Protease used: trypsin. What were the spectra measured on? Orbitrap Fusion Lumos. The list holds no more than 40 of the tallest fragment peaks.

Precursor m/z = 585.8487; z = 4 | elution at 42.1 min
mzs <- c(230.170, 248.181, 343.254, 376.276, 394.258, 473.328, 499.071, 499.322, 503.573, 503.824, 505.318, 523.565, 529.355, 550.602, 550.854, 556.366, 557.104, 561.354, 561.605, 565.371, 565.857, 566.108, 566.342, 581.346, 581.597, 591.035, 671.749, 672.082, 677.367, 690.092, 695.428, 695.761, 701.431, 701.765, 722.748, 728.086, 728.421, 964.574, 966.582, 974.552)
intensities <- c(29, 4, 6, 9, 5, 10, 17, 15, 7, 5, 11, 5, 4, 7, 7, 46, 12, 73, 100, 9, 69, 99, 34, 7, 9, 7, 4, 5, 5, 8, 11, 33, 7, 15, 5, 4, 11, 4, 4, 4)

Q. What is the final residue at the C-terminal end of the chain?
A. Lysine, symbol K.

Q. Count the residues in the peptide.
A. Number of residues: 13.

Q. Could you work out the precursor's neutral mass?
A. (m/z − 1.00728) × 4 = 2339.366 Da.

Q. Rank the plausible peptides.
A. (+229.16)-LVSVK(+229.16)GS(+79.97)PK(+229.16)GDEK(+229.16)
Estimated probability: 0.95
Alternatives: (+229.16)-LVS(+79.97)VK(+229.16)GSPK(+229.16)GDEK(+229.16) - 0.05

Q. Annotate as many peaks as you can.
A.
376.276 y1
505.318 y2
677.367 y4
566.342 y6^2
343.254 b1
529.355 b3
556.366 b7-H3PO4^2
561.354 precursor-H3PO4^4
581.346 precursor-H2O^4
581.597 precursor-NH3^4
230.170 tag ion
561.605 precursor-H3PO4^4 iso1

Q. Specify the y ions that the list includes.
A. y1, y2, y4 and y6.

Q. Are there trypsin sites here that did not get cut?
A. Total missed: 2 (after K5 and K9).